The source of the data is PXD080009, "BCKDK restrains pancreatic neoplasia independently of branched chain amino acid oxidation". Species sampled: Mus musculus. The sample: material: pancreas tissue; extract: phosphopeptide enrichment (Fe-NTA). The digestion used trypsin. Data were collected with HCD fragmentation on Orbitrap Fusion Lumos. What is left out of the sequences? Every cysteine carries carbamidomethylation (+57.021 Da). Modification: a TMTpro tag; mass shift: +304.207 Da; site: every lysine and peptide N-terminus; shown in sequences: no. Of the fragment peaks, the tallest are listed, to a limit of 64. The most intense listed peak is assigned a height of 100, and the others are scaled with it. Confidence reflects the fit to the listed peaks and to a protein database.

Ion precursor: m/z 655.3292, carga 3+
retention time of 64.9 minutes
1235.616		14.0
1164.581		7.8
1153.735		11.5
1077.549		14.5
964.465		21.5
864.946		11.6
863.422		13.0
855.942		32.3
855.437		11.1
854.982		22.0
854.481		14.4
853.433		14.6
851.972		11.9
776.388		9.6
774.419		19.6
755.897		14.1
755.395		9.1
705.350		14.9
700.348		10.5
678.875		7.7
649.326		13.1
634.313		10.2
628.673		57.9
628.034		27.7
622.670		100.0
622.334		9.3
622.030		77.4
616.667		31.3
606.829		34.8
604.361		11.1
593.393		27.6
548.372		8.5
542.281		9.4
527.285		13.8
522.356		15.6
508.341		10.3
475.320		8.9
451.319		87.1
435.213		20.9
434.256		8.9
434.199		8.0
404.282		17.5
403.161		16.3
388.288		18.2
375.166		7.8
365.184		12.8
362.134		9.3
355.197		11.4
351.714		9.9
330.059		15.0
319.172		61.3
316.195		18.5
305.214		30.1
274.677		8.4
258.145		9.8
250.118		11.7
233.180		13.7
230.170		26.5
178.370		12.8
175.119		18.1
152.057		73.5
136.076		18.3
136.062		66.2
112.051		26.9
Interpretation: SRT[Phospho]ASLTSAASIDGSR (more likely than not); alternatively S[Phospho]RTASLTSAASIDGSR (less likely)
Identified fragments for the first candidate:
1235.616		14.0 (y13)
1164.581		7.8 (y12)
1153.735		11.5 (?)
1077.549		14.5 (y11)
964.465		21.5 (y10)
864.946		11.6 (?)
863.422		13.0 (y9)
855.942		32.3 (?)
855.437		11.1 (?)
854.982		22.0 (?)
854.481		14.4 (?)
853.433		14.6 (?)
851.972		11.9 (?)
776.388		9.6 (y8)
774.419		19.6 (b13-H3PO4²⁺)
755.897		14.1 (?)
755.395		9.1 (?)
705.350		14.9 (y7)
700.348		10.5 (b11-H2O²⁺)
678.875		7.7 (?)
649.326		13.1 (prec-H2O³⁺)
634.313		10.2 (y6)
628.673		57.9 (?)
628.034		27.7 (?)
622.670		100.0 (prec-H3PO4³⁺)
622.334		9.3 (?)
622.030		77.4 (?)
616.667		31.3 (?)
606.829		34.8 (?)
604.361		11.1 (?)
593.393		27.6 (?)
548.372		8.5 (?)
542.281		9.4 (b7-H2O²⁺)
527.285		13.8 (?)
522.356		15.6 (?)
508.341		10.3 (?)
475.320		8.9 (?)
451.319		87.1 (?)
435.213		20.9 (b5-H2O²⁺)
434.256		8.9 (?)
434.199		8.0 (y4)
404.282		17.5 (?)
403.161		16.3 (?)
388.288		18.2 (?)
375.166		7.8 (?)
365.184		12.8 (b3²⁺)
362.134		9.3 (?)
355.197		11.4 (?)
351.714		9.9 (b4-H3PO4²⁺)
330.059		15.0 (?)
319.172		61.3 (y3)
316.195		18.5 (b3-H3PO4²⁺)
305.214		30.1 (intact tag)
274.677		8.4 (b2²⁺)
258.145		9.8 (?)
250.118		11.7 (?)
233.180		13.7 (?)
230.170		26.5 (?)
178.370		12.8 (?)
175.119		18.1 (y1)
152.057		73.5 (?)
136.076		18.3 (?)
136.062		66.2 (?)
112.051		26.9 (?)